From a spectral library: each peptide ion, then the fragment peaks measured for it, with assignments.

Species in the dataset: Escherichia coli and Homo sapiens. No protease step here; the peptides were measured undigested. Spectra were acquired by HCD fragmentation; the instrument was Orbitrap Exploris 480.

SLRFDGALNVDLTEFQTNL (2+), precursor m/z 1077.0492
110.0713(26)
118.9983(10)
120.0809(50) <immonium F>
129.1025(62)
134.9935(58)
135.0478(21)
136.0759(42)
138.0552(11)
159.0923(19)
167.0198(100)
173.1284(11) <a2>
183.1494(17)
185.0934(9)
186.1239(10)
197.1285(12)
200.1395(12)
201.1234(19) <b2>
211.1444(11)
212.1028(12) <int QT-18>
213.0858(11)
216.0982(29) <int TN>
226.1199(10)
228.1350(12) <y2-18>
229.1194(15) <y2-17>
230.1152(13) <int QT>
231.0939(11)
246.1466(10) <y2>
276.1346(21) <int FQ>
312.1545(10)
327.1291(10)
330.1669(10) <y3-17>
347.1925(13) <y3>
457.2434(10) <y4-18>
594.8013(10) <b11^2+>
595.3044(10) <b11^2+ M+1>
619.3181(24) <b5>
692.8647(10) <b13-18^2+>
747.3782(19) <b7>
757.8792(10) <b14-17^2+>
832.4702(11) <a8>
860.4620(31) <b8>
924.9627(14)
974.5112(30) <b9>
999.5302(11)
1045.5774(29) <a10>
1049.5676(11)
1055.5686(11) <b10-18>
1056.5374(10) <b10-17>
1059.5103(10)
1060.5439(10)
1063.5135(9)
1068.5765(9)
1073.5758(38) <b10>
1188.6049(58) <b11>
1301.6820(35) <b12>
1402.7172(24) <b13>
1503.7600(9)
1531.7729(45) <b14>
1650.8484(9) <a15>
1678.8584(20) <b15>
1679.8387(22)
1680.8143(11)
1806.9135(10) <b16>
1807.9210(12) <b16 M+1>
Match probability: 99%

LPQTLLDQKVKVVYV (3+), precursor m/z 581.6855
110.0714(32)
115.0866(17)
117.1024(13)
118.0864(37) <y1>
120.0809(50)
129.1024(100)
132.1021(13)
136.0759(100) <immonium Y>
159.0924(12)
183.1494(40) <a2>
187.1442(13)
198.1239(15)
211.1443(21) <b2>
215.1391(14)
226.1190(57)
228.1350(16)
229.1170(9)
235.1444(17)
240.1339(13)
263.1390(11) <y2-18>
281.1497(76) <y2>
327.1667(22) <int PQT>
422.2408(12) <b4-18>
440.2523(24) <b4>
472.8012(13)
473.2975(17) <y8-17^2+>
488.3208(10)
490.2989(11)
495.6330(29)
513.3290(30)
538.3214(9)
543.9913(33) <y14^3+>
553.3353(21) <b5>
607.3899(9)
616.4180(11)
616.8764(9)
618.3795(9)
625.8800(18)
650.3572(9)
665.4493(9)
666.4182(12) <b6>
668.3602(28) <int PQTLLD>
675.4125(22)
677.4000(9)
682.4467(9)
699.4092(9)
700.4050(13)
702.9272(11) <y12^2+>
706.4573(14) <y6>
729.5145(10)
756.9395(14)
758.4470(13) <y13-17^2+>
781.4487(17) <b7>
797.4984(12)
798.4779(15)
800.5429(21)
815.4847(12) <y14^2+>
860.4309(26)
910.5685(12)
960.5435(15)
988.4840(10)
1025.6455(39)
1073.5699(15)
1124.7014(12)
Match probability: 99%

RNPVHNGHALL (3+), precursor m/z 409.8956
110.0713(45) <immonium H>
120.0808(4)
129.1023(16)
132.1019(13) <y1>
134.0448(6)
134.9937(3)
136.0756(5)
157.1335(6) <int AL-28>
167.0928(5)
173.1293(2)
185.1290(4) <int AL>
209.1041(2) <int HA>
217.0816(4)
220.1425(9)
242.9979(10)
245.0770(2)
245.1861(10) <y2>
261.0081(9)
266.1256(2) <int GHA>
271.0047(5)
271.1511(28) <b2>
281.1347(2)
289.9934(15)
295.4915(22)
302.1345(3)
302.6690(5) <b5^2+>
304.8230(26)
309.1289(5) <int HNG>
319.5057(3)
328.5030(10)
338.1688(3)
356.8656(8)
359.6903(6) <b6^2+>
380.1670(5) <int NGHA>
388.2020(10) <b7^2+>
418.1968(3)
433.7291(7)
434.2208(23)
439.2794(10) <a4>
442.7338(98)
446.1912(2) <int HNGH>
447.7263(3) <b8-18^2+>
448.2171(7) <b8-17^2+>
456.7311(100) <b8^2+>
467.2736(22) <b4>
469.7433(3)
470.2544(4)
478.2525(16)
483.7383(5) <b9-17^2+>
492.2495(49) <b9^2+>
499.2546(3)
508.7561(4)
517.2288(4)
526.8565(2)
548.7949(3) <b10^2+>
549.2840(2)
604.3307(12) <b5>
618.3593(3)
621.3496(2)
624.3453(3) <y6>
718.3748(7) <b6>
747.4043(3) <a7>
761.4103(6) <y7>
775.3962(22) <b7>
Match probability: 99%